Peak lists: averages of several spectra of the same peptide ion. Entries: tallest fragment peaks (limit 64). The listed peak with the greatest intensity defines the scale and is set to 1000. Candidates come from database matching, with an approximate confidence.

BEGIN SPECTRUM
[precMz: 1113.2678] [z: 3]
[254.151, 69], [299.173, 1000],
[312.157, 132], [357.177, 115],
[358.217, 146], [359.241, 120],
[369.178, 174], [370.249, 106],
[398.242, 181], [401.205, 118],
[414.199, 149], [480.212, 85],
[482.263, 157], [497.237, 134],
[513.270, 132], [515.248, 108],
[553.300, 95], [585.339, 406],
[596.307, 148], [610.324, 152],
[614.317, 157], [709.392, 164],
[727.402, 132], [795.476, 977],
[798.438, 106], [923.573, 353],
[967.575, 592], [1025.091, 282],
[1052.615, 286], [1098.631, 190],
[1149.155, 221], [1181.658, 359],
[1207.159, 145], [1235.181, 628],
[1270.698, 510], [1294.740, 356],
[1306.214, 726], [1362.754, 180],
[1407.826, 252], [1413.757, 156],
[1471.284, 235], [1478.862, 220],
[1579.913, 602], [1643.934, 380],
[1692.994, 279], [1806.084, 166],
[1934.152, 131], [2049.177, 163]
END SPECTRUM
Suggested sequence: VQAVDTIAAGDTFN[+0.9840]GALITALLEEKPLPEAIR
Estimated confidence: 99%
Not ruled out: none
Formula: C149H245N37O49
Theoretical neutral mass: 3336.7817 Da
Intensity explained: 83%
Bond coverage: 23 of 31
Protein: Ribokinase (rbsK, P0A9J6)
Residues: 245-276
Species: Escherichia coli
Stretches of unproven order: V1-A3, G10-D11, G15-A16, P26-L27, P28-E29, A30-R32
Annotated peaks:
299.173  b3
795.476  y7
1306.214  y25^2
1235.181  y23^2
1579.913  y14
967.575  y18^2
1270.698  y24^2
585.339  y5
1181.658  y10
1294.740  y11
923.573  y8
1052.615  y9
1025.091  y19^2
1692.994  y15
1407.826  y12
1149.155  y21^2
1478.862  y13
1098.631  y20^2
398.242  b4
1362.754  y26^2
1806.084  y16
709.392  b7-H2O
2049.177  y19
614.317  b6
414.199  internal QAVD
596.307  b6-H2O
727.402  b7
513.270  b5
1934.152  y18
359.241  y3
401.205  internal DTIA
357.177  internal N[+0.9840]GAL
370.249  a4
798.438  b8

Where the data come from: The sample was obtained from Escherichia coli. The technique used to fragment the peptides was HCD.